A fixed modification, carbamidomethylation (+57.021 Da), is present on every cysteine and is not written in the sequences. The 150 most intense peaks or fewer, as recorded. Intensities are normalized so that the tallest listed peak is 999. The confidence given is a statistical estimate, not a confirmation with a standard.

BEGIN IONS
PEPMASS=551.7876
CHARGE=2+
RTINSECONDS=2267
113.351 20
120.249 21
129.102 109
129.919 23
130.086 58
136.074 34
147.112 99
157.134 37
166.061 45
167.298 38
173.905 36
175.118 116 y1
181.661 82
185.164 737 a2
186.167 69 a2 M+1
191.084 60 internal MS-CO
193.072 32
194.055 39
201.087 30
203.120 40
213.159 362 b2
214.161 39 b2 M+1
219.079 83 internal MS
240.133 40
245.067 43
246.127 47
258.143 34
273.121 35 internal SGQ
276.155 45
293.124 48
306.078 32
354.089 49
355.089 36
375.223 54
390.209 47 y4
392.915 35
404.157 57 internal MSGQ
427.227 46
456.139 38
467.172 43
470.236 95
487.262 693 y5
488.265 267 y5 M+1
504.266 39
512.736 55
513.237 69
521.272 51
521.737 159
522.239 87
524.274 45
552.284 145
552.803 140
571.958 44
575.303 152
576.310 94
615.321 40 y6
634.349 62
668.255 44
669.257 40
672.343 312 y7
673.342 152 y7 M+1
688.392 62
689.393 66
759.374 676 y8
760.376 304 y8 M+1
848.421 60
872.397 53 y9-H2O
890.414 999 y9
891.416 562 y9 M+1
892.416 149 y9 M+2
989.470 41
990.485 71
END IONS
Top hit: LVMSGQPASGR - 99%
Elemental formula: C45H79N15O15S | Monoisotopic mass: 1101.5601 Da | Precursor mass error: +0.5 ppm | Intensity explained: 66% | Bonds covered: 7 of 10 | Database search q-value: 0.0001 | Source protein: Probable iron-sulfur-binding reductase (Rv0338c, O33268) | Location: 33-43 | Measured neutral mass: 1101.561 Da

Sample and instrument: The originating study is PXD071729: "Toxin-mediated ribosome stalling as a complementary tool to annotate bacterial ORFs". The origin of the sample is Mycobacterium tuberculosis H37Rv. The digestion used trypsin. For these measurements the instrument was Orbitrap Eclipse.